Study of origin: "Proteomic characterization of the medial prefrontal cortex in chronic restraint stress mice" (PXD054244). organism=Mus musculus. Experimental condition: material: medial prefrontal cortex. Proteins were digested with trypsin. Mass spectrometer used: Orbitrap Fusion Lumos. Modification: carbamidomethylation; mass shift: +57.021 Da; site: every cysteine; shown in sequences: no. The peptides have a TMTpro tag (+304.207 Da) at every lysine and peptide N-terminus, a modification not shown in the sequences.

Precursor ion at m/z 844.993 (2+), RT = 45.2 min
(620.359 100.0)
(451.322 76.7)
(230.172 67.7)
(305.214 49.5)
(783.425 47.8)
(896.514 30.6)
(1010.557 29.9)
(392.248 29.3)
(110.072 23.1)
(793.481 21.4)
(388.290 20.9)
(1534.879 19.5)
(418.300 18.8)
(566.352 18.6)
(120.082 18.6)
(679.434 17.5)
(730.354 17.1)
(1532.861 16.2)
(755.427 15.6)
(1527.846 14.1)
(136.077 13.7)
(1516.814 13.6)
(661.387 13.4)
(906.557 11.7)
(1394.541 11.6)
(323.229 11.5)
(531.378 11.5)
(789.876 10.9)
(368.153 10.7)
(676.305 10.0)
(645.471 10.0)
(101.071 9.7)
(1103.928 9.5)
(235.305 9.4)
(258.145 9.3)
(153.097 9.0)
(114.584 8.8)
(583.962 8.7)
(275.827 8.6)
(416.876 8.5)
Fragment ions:
- y1 +K, 451.322
- y2 +D, 566.352
- y3 +L, 679.434
- y4 +N, 793.481
- y5 +L, 906.557
- b1 +S, 392.248
- b3 +LD, 620.359
- b4 +Y, 783.425
- b5 +L, 896.514
- b6 +N, 1010.557
- a4, 755.427
- immonium Y, 136.077
- intact tag, 305.214
Suggested sequence: SLDYLNLDK - secure, 99%
Modified residues: only the fixed ones | Chemical formula: C64[13C]14H127N13[15N]4O23 | Bond coverage: 7 of 8 | From protein: Macrophage immunometabolism regulator (Macir, Q8VEB3) | Protein positions: 167-175 | Measured neutral mass: 1687.971 Da | Order taken from the database: L2-D3